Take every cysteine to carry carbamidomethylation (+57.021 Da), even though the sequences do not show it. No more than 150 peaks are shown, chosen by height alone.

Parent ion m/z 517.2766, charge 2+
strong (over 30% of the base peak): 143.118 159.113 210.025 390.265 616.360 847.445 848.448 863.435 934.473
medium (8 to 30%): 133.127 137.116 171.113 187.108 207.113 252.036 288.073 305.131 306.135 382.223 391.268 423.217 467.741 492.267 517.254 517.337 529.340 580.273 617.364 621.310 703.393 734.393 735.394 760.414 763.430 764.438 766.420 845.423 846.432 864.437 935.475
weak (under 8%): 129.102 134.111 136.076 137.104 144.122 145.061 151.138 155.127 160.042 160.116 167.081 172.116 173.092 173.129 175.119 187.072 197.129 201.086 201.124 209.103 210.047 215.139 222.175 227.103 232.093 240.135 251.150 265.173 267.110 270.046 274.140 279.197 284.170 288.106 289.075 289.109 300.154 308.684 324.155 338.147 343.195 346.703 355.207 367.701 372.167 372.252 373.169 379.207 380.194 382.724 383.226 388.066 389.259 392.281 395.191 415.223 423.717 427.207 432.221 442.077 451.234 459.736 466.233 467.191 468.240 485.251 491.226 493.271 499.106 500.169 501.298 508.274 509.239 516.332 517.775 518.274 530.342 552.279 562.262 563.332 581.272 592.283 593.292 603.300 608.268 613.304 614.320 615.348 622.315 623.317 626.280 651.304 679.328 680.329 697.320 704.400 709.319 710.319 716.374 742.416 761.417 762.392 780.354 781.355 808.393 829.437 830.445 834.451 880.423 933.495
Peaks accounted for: y(1)-H2O (133.127); y(1)-NH3 (134.111); y(1) (151.138); a(2) (159.113); a(2) iso1 (160.116); b(2) (187.108); y(2) (222.175); int(SGS) (232.093); int(PAA) (240.135); y(5)-H2O++ (251.150); b(3) (274.140); y(6)++ (308.684); int(PEP) (324.155); y(7)-H2O++ (343.195); y(4)-H2O (372.252); y(4) (390.265); y(4) iso1 (391.268); int(PEPA) (395.191); y(9)-H2O++ (415.223); int(PEPAA) (466.233); y(5)-H2O (501.298); precursor-H2O++ (508.274); y(6) (616.360); y(6) iso1 (617.364); b(7)-H2O (626.280); y(7) (703.393); y(7) iso1 (704.400); y(8) (760.414); y(8) iso1 (761.417); y(9)-H2O (829.437); y(9)-H2O iso1 (830.445); y(9) (847.445); y(9) iso1 (848.448)
Call: SVSGSPEPAAK(+4)
Certainty: 0.99
Mods: a SILAC label on K11
Molecular formula: C43H68[2H]4N12O17
Mass error: -0.3 ppm
Explained intensity: 34%
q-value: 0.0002
Protein match: Serine/arginine repetitive matrix protein 1 (SRRM1, Q8IYB3)
Position in protein: 752-762
Taxon: Homo sapiens
Residues the ladder does not order: S1-V2, P6-E7, P8-A9

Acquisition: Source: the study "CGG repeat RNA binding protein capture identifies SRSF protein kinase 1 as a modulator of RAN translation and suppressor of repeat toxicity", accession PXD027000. Source species: Homo sapiens. Proteolysis: trypsin. Data were collected with HCD fragmentation on Orbitrap Fusion.